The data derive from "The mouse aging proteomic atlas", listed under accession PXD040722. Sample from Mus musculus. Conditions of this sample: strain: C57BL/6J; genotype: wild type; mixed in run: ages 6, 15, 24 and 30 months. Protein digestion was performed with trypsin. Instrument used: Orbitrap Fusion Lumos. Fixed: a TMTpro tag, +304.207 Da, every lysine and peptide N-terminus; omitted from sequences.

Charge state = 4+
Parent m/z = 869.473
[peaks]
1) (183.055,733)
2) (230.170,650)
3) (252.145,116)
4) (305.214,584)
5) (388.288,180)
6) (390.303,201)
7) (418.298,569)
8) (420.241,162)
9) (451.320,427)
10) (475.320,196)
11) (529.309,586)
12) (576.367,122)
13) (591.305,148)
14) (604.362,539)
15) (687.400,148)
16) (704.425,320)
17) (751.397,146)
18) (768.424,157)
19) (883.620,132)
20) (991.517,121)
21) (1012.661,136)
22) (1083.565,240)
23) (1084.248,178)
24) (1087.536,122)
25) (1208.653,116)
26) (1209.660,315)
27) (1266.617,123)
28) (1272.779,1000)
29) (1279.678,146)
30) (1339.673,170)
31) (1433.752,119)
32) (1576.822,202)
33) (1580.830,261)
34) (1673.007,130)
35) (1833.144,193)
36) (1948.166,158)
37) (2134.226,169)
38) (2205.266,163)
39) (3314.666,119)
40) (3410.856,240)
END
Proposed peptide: LGEM(+15.99)W(+3.99)NNTAADDKQPYEKK 75%
Precursor neutral mass: 3473.863 Da
Fragment matches: tag ion at 305.214; a1 at 390.303; b1 at 418.298; y1 at 451.320; b2 at 475.320; a3 at 576.367; b3 at 604.362; b4-CH4SO at 687.400; b4 at 751.397; y2 at 883.620; b6-CH4SO at 991.517; y3 at 1012.661; y5 at 1272.779; y7 at 1833.144; y8 at 1948.166; y10 at 2134.226; y11 at 2205.266